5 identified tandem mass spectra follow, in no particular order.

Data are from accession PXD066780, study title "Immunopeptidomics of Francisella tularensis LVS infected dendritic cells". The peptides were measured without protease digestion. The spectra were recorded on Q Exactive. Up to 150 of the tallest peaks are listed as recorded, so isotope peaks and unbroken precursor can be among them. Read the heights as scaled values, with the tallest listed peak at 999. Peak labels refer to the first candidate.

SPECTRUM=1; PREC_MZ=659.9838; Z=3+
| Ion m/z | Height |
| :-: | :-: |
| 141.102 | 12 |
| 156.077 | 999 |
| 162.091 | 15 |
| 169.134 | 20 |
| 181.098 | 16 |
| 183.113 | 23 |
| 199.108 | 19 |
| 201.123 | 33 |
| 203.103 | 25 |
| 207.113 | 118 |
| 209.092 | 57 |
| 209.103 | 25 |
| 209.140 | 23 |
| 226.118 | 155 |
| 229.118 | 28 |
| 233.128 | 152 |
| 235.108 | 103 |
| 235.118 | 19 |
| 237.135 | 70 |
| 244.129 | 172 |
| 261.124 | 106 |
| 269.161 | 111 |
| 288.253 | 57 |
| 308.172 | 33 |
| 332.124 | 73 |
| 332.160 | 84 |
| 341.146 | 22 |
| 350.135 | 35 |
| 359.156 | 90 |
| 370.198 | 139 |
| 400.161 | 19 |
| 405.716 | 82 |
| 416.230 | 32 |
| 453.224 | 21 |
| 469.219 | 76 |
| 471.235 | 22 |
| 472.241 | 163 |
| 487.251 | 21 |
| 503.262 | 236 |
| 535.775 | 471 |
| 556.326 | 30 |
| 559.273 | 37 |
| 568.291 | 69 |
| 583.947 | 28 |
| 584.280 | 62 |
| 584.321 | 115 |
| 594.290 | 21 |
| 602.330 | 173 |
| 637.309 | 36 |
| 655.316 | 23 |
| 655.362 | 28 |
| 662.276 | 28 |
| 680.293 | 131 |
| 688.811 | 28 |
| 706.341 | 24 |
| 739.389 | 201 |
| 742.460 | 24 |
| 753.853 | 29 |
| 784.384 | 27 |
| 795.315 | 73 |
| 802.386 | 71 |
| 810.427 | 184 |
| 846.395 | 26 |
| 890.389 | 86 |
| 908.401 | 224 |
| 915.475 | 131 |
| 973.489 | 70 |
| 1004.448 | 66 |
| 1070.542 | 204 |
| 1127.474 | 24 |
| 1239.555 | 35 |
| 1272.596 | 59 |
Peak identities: 156.077 -> y1, 269.161 -> y2, 416.230 -> y3, 503.262 -> y4, 602.330 -> y5, 739.389 -> y6, 370.198 -> y6++, 810.427 -> y7, 405.716 -> y7++, 973.489 -> y8, 487.251 -> y8++, 1070.542 -> y9, 535.775 -> y9++, 1272.596 -> y11, 753.853 -> y13++, 583.947 -> y15+++, 229.118 -> b2, 472.241 -> b4, 559.273 -> b5, 706.341 -> b6, 908.401 -> b8, 1239.555 -> b11, 688.811 -> b12++, 584.321 -> y5-H2O, 584.280 -> y10-H2O++, 890.389 -> b8-H2O, 680.293 -> b12-NH3++, 846.395 -> b15-H2O++, 201.123 -> a2, 207.113 -> SF-CO internal, 209.103 -> AH internal, 209.140 -> HV-CO internal, 233.128 -> PY-CO internal, 235.108 -> SF internal, 237.135 -> HV internal, 244.129 -> DK internal, 261.124 -> PY internal, 308.172 -> AHV internal, 332.124 -> DSF-H2O internal, 332.160 -> PYA internal, 350.135 -> DSF internal, 359.156 -> DKD internal, 469.219 -> PYAH internal, 471.235 -> YAHV internal, 568.291 -> PYAHV internal, 655.316 -> PYAHVS internal
Best match: LDKDSFSDPYAHVSFLH
Posterior probability: 99%
PTMs: none
Protein match: Myoferlin (Myof, Q69ZN7)
Organism: Mus musculus

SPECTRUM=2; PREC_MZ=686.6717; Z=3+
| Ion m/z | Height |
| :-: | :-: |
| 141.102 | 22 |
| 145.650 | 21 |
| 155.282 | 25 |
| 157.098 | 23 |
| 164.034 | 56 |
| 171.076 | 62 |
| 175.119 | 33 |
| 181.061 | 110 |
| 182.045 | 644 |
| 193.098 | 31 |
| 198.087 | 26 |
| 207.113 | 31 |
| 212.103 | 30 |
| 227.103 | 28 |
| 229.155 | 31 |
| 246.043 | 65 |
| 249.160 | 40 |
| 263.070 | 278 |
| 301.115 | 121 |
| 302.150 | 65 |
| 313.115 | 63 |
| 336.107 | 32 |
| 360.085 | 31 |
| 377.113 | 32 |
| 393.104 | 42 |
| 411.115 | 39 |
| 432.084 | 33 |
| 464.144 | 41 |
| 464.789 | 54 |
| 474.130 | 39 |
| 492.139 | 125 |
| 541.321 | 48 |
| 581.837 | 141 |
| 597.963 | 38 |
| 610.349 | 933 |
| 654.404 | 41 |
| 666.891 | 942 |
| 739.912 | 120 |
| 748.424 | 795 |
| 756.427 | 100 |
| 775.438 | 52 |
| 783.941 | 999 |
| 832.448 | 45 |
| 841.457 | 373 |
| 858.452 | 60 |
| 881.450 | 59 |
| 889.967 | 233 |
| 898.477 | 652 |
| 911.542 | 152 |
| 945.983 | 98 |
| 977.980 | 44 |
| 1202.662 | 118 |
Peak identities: 175.119 -> y1, 464.789 -> y8++, 581.837 -> y10++, 610.349 -> y11++, 666.891 -> y12++, 748.424 -> y13++, 783.941 -> y14++, 841.457 -> y15++, 898.477 -> y16++, 263.070 -> b2, 377.113 -> b3, 492.139 -> b4, 541.321 -> y4-NH3, 654.404 -> y5-NH3, 911.542 -> y8-NH3, 1202.662 -> y11-NH3, 739.912 -> y13-NH3++, 832.448 -> y15-H2O++, 889.967 -> y16-NH3++, 313.115 -> b3-CH4SO, 360.085 -> b3-NH3, 474.130 -> b4-H2O, 464.144 -> a4, 301.115 -> NDA internal
Best match: DM[Oxidation]NDAYLGYASAVILRNR
Posterior probability: 99%
PTMs: oxidation on M2

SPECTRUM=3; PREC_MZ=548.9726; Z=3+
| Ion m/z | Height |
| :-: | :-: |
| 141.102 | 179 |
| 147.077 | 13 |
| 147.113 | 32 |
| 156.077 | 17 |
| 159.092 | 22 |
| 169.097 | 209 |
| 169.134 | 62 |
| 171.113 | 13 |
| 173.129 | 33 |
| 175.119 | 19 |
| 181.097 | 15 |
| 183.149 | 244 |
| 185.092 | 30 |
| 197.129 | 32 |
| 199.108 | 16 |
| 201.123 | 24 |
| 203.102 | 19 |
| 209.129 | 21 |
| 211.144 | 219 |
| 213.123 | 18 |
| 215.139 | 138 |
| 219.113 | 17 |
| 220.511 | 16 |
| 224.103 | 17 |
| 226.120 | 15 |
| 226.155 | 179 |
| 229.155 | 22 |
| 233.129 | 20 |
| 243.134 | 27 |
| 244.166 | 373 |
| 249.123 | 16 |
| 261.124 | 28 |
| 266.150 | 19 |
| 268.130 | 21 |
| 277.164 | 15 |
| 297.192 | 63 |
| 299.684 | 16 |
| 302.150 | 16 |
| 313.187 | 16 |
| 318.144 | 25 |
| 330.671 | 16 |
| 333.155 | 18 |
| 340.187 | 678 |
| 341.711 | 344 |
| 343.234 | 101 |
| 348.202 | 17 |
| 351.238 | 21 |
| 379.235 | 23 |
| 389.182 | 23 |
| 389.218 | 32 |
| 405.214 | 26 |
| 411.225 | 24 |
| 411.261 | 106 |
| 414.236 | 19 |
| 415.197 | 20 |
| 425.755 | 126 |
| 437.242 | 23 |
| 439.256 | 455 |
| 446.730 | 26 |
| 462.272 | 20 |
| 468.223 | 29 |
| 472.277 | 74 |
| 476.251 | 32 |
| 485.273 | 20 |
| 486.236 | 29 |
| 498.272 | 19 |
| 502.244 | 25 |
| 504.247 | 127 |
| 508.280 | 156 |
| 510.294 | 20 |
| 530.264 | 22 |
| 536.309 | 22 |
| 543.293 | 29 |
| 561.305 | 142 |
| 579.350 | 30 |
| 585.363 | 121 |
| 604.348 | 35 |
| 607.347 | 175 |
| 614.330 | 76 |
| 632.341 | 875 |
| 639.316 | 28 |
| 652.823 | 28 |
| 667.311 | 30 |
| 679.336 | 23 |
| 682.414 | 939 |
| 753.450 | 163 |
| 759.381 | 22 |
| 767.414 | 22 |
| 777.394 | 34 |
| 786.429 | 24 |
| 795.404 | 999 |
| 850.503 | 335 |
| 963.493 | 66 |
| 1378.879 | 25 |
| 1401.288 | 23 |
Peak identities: 147.113 -> y1, 244.166 -> y2, 343.234 -> y3, 472.277 -> y4, 585.363 -> y5, 682.414 -> y6, 341.711 -> y6++, 753.450 -> y7, 850.503 -> y8, 425.755 -> y8++, 226.155 -> b2, 313.187 -> b3, 414.236 -> b4, 561.305 -> b5, 632.341 -> b6, 795.404 -> b7, 446.730 -> b8++, 963.493 -> b9, 209.129 -> b2-NH3, 199.108 -> b4-NH3++, 614.330 -> b6-H2O, 777.394 -> b7-H2O, 604.348 -> a6, 767.414 -> a7, 543.293 -> parent-NH3+++, 141.102 -> PA-CO internal, 169.097 -> PA internal, 169.134 -> VP-CO internal, 183.149 -> PL-CO internal, 185.092 -> PS internal, 197.129 -> VP internal, 211.144 -> PL internal, 215.139 -> LE-CO internal, 219.113 -> FA internal, 233.129 -> YP-CO internal, 243.134 -> LE internal, 249.123 -> TF internal, 261.124 -> YP internal, 266.150 -> PAP internal, 340.187 -> PLE internal, 379.235 -> PAPL internal, 411.225 -> APLE internal, 439.256 -> PLEV internal, 504.247 -> PSTFA internal, 508.280 -> PAPLE internal, 536.309 -> PLEVP internal, 607.347 -> PAPLEV internal, 667.311 -> PSTFAY internal
Best match: KPSTFAYPAPLEVPK
Posterior probability: 99%
PTMs: none
Protein match: 26S proteasome non-ATPase regulatory subunit 1 (Psmd1, Q3TXS7)
Organism: Mus musculus

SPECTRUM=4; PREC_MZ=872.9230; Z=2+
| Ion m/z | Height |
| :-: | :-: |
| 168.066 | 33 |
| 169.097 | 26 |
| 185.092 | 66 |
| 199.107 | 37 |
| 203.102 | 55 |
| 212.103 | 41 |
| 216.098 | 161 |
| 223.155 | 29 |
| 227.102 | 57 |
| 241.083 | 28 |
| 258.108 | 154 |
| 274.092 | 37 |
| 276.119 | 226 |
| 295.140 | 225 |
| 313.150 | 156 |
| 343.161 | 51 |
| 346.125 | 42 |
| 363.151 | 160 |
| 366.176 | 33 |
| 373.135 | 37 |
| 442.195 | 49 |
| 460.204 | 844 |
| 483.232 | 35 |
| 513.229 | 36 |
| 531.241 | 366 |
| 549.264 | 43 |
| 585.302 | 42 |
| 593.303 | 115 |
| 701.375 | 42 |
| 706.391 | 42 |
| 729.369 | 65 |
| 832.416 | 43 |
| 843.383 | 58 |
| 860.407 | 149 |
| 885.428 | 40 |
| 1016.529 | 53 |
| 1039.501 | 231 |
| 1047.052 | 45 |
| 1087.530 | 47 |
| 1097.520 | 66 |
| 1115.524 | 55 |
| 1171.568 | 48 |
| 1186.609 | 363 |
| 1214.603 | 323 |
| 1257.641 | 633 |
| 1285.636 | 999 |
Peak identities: 276.119 -> y2, 363.151 -> y3, 460.204 -> y4, 531.241 -> y5, 885.428 -> y9, 483.232 -> b5, 729.369 -> b7, 860.407 -> b8, 1115.524 -> b11, 1214.603 -> b12, 1285.636 -> b13, 258.108 -> y2-H2O, 346.125 -> y3-NH3, 442.195 -> y4-H2O, 513.229 -> y5-H2O, 843.383 -> b8-NH3, 1097.520 -> b11-H2O, 549.264 -> b11-H2O++, 701.375 -> a7, 832.416 -> a8, 1087.530 -> a11, 1186.609 -> a12, 1257.641 -> a13, 169.097 -> AP internal, 185.092 -> PS internal, 199.107 -> PT internal, 216.098 -> SQ internal, 295.140 -> PSQ-H2O internal, 313.150 -> PSQ internal
Best match: GPDGRFVMGPTVAPSQE
Posterior probability: 95%
PTMs: none
Protein match: Protein turtle homolog A (Igsf9, Q05BQ1)
Organism: Mus musculus

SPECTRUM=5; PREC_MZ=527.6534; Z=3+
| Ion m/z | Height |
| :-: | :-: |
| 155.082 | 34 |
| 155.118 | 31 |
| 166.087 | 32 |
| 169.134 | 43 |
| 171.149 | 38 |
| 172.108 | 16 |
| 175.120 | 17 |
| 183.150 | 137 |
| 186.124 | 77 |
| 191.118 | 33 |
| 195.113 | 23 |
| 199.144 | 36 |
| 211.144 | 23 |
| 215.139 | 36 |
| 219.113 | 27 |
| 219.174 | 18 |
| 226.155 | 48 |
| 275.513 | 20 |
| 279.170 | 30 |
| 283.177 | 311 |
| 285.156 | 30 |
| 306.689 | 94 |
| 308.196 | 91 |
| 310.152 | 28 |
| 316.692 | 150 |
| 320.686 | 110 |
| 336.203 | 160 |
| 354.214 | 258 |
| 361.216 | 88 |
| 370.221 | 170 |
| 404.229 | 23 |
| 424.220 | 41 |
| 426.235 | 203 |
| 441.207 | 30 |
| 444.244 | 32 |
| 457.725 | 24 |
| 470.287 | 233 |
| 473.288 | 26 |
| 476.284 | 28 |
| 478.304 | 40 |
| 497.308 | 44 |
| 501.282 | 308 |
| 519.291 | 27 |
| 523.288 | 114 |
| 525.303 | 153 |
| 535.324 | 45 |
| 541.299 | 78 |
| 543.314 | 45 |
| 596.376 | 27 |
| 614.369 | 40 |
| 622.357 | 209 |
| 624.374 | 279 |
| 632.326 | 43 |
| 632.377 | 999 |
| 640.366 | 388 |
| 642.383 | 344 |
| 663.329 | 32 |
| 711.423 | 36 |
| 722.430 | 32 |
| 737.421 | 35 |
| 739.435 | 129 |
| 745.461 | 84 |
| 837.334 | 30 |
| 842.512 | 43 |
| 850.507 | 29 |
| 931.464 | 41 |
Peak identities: 279.170 -> y2, 478.304 -> y4, 535.324 -> y5, 632.377 -> y6, 316.692 -> y6++, 745.461 -> y7, 842.512 -> y8, 470.287 -> y9++, 444.244 -> b4, 543.314 -> b5, 642.383 -> b6, 739.435 -> b7, 370.221 -> b7++, 426.235 -> b4-H2O, 525.303 -> b5-H2O, 624.374 -> b6-H2O, 361.216 -> b7-H2O++, 155.082 -> PG internal, 171.149 -> VV-CO internal, 183.150 -> PL-CO internal, 186.124 -> GK internal, 191.118 -> AF-CO internal, 195.113 -> PP internal, 199.144 -> VV internal, 211.144 -> PL internal, 219.113 -> AF internal, 283.177 -> PGK internal, 308.196 -> PPL internal, 354.214 -> PGKA internal, 404.229 -> GKAF internal, 501.282 -> PGKAF internal
Best match: ESKVVVPPLPGKAFL
Posterior probability: 99%
PTMs: none
Protein match: Sorting nexin-3 (Snx3, O70492)
Organism: Mus musculus